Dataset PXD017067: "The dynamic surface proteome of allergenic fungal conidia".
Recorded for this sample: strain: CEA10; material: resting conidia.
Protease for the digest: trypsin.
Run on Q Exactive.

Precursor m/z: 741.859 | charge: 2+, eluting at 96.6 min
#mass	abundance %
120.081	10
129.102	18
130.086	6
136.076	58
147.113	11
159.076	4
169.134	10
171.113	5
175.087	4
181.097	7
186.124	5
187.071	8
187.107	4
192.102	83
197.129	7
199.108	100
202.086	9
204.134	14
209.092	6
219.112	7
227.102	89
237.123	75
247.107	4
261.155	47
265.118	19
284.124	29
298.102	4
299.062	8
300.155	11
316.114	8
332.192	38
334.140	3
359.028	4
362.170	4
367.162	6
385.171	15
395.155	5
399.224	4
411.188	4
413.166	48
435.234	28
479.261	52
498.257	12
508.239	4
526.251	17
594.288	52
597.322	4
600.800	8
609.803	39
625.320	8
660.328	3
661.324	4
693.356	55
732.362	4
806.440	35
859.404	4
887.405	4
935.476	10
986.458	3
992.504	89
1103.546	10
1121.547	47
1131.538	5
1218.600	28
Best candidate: YTPEGEIVDFAGGK
Confidence in the match: near certain
Also possible: none found
Modifications: none
Formula: C67H99N15O23
Backbone bonds with an ion: 13 of 13
Stretches of unproven order: none
Fragment annotation: imm(F) (120.081) | y1-H2O (129.102) | y1-NH3 (130.086) | imm(Y) (136.076) | y1 (147.113) | int EG-CO (159.076) | int TP-CO (171.113) | int TP-H2O (181.097) | y2-H2O (186.124) | int EG (187.071) | y2-NH3 (187.107) | int TP (199.108) | y2 (204.134) | int PE-H2O (209.092) | int FA (219.112) | int PE (227.102) | a2 (237.123) | b2-H2O (247.107) | y3 (261.155) | b2 (265.118) | int PEG (284.124) | int EGE-H2O (298.102) | int GEI (300.155) | int EGE (316.114) | y4 (332.192) | int DFA (334.140) | b3 (362.170) | int TPEG (385.171) | int GEIV (399.224) | int PEGE (413.166) | y5 (479.261) | int PEGEI (526.251) | y6 (594.288) | y12-H2O²⁺ (600.800) | y12²⁺ (609.803) | int PEGEIV (625.320) | y13²⁺ (660.328) | y7 (693.356) | y8 (806.440) | y9 (935.476) | y10 (992.504) | y11-H2O (1103.546) | y11 (1121.547) | y12 (1218.600)